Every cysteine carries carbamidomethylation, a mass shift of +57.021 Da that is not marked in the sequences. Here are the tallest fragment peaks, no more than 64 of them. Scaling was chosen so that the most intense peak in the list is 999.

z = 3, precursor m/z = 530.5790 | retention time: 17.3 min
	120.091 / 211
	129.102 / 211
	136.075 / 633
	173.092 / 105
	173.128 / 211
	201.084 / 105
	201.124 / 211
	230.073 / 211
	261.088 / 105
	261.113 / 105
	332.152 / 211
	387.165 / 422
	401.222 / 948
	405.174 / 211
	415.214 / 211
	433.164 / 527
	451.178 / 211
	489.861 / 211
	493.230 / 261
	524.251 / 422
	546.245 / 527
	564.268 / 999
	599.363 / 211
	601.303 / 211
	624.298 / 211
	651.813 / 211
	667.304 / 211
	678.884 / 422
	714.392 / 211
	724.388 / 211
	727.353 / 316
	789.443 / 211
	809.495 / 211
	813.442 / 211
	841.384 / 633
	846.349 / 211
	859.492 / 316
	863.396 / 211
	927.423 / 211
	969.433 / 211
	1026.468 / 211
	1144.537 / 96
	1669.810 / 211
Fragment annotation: y3 401.222, y5 727.353, y6 841.384, y7 969.433, y10^2 651.813, b2 201.084, b4 451.178, b5 564.268, b8 863.396, b9 1026.468, b4-H2O 433.164, b8-NH3 846.349, a2 173.092, imm(Y) 136.075
Match: EASYIGQNYYPER
Est. probability: 0.99
Mods: none; Theoretical neutral mass: 1588.7158 Da; Error: -0.4 ppm; Bonds covered: 9 of 12; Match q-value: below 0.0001; Order taken from the database: E1-A2, P11-R13

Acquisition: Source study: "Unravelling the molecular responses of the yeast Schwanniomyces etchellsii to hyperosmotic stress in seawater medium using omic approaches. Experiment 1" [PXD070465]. Recorded for this sample: organism: Schwanniomyces etchellsii; strain: CECT 11406; material: yeast cells. Digestion enzyme: trypsin. The peptides were measured on TripleTOF 6600+.